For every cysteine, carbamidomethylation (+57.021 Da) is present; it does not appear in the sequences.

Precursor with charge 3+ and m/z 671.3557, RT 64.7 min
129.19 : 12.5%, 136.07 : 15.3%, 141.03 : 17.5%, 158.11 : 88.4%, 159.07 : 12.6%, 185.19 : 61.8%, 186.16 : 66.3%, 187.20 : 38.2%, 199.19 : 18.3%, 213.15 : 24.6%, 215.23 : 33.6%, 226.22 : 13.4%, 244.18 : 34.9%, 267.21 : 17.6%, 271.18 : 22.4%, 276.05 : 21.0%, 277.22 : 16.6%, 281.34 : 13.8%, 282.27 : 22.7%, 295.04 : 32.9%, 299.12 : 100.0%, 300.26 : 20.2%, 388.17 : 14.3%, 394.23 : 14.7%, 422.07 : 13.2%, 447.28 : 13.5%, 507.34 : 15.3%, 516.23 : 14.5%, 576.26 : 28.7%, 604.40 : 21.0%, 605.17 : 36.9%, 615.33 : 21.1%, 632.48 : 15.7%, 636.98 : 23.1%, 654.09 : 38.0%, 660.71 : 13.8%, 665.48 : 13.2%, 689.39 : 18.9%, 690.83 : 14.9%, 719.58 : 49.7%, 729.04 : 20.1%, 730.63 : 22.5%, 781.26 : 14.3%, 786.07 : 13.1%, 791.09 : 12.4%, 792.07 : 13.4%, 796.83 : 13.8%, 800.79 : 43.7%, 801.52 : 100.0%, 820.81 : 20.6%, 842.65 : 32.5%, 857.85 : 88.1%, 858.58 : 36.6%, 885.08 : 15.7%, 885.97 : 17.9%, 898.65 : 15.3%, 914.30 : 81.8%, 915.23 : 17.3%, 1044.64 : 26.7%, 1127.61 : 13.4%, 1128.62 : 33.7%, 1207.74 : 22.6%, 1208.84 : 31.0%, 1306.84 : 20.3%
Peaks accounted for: y2+ +PK (244.18), y4+ +GS (388.17), y5+ +Q (516.23), y6+ +V (615.33), y8+ +KV (842.65), y8++ (422.07), y10+ +SD (1044.64), y11+ +Y (1207.74), y11++ (604.40), y12+ +V (1306.84), y12++ (654.09), y13++ +M (719.58), y14++ +Y (800.79), y15++ +I (857.85), y16++ +L (914.30), b2+ +NA (186.16), b3+ +L (299.12), b16++ (885.08), y1-H2O+ (129.19), y2-H2O+ (226.22), y14-H2O++ (792.07), b3-NH3+ (282.27), b6-NH3+ (689.39), a2+ (158.11), a3+ (271.18), p-H2O+++ (665.48), imm Y (136.07)
Matches:
#1 NALIYMVYSDKVVQGSPK (confidence 99%)
Chemical formula: C91H146N22O27S | Calculated mass: 2011.0448 Da | Explained intensity: 51% | Backbone bonds with an ion: 12 of 17 | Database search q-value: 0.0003

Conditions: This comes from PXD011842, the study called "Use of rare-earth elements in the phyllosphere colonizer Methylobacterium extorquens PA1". organism=Methylorubrum extorquens PA1. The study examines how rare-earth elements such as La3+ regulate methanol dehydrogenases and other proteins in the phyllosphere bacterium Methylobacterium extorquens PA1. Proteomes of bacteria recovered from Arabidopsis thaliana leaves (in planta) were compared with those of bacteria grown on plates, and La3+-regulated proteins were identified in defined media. Experimental condition: strain: PA1; material: bacterial cells. Proteins were proteolysed with trypsin. Recorded with HCD fragmentation (instrument: Orbitrap Fusion). Low-resolution MS/MS; allow 0.5 m/z on fragment masses.